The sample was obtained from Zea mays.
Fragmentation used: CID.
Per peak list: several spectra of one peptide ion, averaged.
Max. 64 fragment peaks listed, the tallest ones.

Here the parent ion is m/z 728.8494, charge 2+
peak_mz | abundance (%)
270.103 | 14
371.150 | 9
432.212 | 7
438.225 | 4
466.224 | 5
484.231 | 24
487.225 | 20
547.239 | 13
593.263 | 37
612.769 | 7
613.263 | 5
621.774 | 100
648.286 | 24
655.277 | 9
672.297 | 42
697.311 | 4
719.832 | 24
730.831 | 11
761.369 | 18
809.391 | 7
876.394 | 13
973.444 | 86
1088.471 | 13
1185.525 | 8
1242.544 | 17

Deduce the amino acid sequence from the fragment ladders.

The precursor m/z of 728.8494 at charge 2+ translates to a neutral mass of 1455.684 Da.

y ions, from the C-terminus, starting at water plus a proton (19.018):
y(n) 432.212: +413.194 = a stretch that the mass alone does not identify
y(n) 547.239: +115.027 = D
y(n) 648.286: +101.047 = T
y(n) 761.369: +113.083 = L/I
y(n) 876.394: +115.025 = D
y(n) 973.444: +97.050 = P
y(n) 1088.471: +115.027 = D
y(n) 1185.525: +97.054 = P
y(n) 1242.544: +57.019 = G
MH+ minus the last y ion: 214.15 = a gap that may be L/I + T (this step gives no order)

Starting from a proton (1.007), the b series reads from the N-terminus:
b(n) 484.231: +483.224 = a stretch that the mass alone does not identify
b(n) 809.391: +325.160 = a stretch that the mass alone does not identify

Partial sequence: [214.15]GPDPDLTD[413.194]. Any L could be I.

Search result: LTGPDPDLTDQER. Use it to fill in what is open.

The gap of 214.15 is LT, calculated 214.132.
The gap of 413.194 is QER, calculated 413.202.
Peptide mass: 1455.684 Da (calculated).

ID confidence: 99%
Peak annotations: 621.774 [y11^2] | 973.444 [y8] | 672.297 [y12^2] | 593.263 [y10^2] | 484.231 [b5] | 648.286 [y5] | 719.832 [p-H2O^2] | 487.225 [y8^2] | 761.369 [y6] | 1242.544 [y11] | 270.103 [int. GPD] | 1088.471 [y9] | 876.394 [y7] | 547.239 [y4] | 371.150 [int. TGPD] | 1185.525 [y10] | 809.391 [b8] | 432.212 [y3] | 612.769 [y11-H2O^2] | 466.224 [b5-H2O] | 613.263 [y11-NH3^2]